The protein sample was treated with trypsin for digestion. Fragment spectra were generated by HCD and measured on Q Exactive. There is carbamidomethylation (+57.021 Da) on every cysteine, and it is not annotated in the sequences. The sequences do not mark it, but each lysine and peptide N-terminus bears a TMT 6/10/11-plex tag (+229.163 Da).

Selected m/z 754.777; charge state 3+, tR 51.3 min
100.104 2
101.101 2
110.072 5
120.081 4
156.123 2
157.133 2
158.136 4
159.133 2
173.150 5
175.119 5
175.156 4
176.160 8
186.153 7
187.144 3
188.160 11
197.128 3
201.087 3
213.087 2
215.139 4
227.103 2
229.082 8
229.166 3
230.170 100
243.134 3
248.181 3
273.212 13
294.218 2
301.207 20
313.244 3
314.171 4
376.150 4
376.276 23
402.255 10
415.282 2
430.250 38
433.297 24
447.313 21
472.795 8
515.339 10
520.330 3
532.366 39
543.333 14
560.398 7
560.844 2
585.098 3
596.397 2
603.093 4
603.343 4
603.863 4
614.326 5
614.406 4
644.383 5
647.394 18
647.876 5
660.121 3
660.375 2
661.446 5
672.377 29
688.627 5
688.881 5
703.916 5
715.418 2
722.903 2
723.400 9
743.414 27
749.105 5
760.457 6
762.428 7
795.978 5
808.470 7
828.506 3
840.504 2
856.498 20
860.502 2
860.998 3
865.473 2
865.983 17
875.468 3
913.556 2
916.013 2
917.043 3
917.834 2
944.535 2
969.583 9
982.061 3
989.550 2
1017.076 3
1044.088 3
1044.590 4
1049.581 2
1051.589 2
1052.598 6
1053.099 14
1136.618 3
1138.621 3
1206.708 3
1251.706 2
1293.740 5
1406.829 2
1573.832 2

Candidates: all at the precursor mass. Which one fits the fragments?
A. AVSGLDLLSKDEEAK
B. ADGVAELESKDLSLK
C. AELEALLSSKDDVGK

C, namely AELEALLSSKDDVGK. Per candidate, the matched b and y ions number 3 for A, 3 for B and 22 for C.

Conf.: high, 99%
What each peak is: 376.276 -> y1; 433.297 -> y2; 532.366 -> y3; 647.394 -> y4; 1206.708 -> y7; 603.863 -> y7++; 1293.740 -> y8; 1406.829 -> y9; 703.916 -> y9++; 760.457 -> y10++; 795.978 -> y11++; 860.502 -> y12++; 917.043 -> y13++; 301.207 -> b1; 430.250 -> b2; 543.333 -> b3; 672.377 -> b4; 743.414 -> b5; 856.498 -> b6; 969.583 -> b7; 808.470 -> b11++; 865.983 -> b12++; 273.212 -> a1; 402.255 -> a2; 515.339 -> a3; 644.383 -> a4; 715.418 -> a5; 828.506 -> a6; 749.105 -> parent-NH3+++; 201.087 -> int EA; 215.139 -> int EL-CO; 243.134 -> int EL; 314.171 -> int LEA; 230.170 -> whole tag; 860.998 -> y12++ iso1